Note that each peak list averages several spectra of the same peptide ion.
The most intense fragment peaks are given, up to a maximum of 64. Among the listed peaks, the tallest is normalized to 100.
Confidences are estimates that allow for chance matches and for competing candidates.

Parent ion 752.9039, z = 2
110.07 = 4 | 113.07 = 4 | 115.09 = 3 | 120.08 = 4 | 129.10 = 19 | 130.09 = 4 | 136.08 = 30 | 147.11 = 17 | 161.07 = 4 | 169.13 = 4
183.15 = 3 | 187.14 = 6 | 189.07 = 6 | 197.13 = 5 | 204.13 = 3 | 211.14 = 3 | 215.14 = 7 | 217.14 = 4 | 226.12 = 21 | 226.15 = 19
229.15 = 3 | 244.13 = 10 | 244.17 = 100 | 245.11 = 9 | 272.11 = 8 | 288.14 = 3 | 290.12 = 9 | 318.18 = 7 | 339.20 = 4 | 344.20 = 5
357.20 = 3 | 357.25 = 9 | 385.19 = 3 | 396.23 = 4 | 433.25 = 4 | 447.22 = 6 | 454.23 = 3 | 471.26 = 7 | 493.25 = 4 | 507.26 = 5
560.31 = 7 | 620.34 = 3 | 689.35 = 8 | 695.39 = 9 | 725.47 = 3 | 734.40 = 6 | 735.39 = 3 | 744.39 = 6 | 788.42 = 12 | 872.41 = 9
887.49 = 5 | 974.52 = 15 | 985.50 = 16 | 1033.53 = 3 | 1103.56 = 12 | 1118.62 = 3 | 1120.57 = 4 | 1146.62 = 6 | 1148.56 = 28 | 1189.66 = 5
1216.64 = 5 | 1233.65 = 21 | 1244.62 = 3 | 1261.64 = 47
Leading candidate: N(+0.98)GVSDRLELYLPK [confident]
Modified residues: deamidation on N1; Matched intensity: 59%; Bond coverage: 6 of 12; Taxon: Escherichia coli; Residues whose order the peaks leave open: G2-E8
Ions assigned:
244.17,y2
1261.64,b11
136.08,immonium Y
1148.56,b10
1233.65,a11
226.15,y2-18
129.10,y1-18
147.11,y1
985.50,b9
244.13,a3
872.41,b8
357.25,y3
695.39,y12^2+
744.39,precursor-17^2+
130.09,y1-17
1120.57,a10
493.25,b9^2+
1244.62,b11-17
211.14,int. LP
183.15,int. LP-28

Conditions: The sample is from Escherichia coli. Fragmentation method: HCD.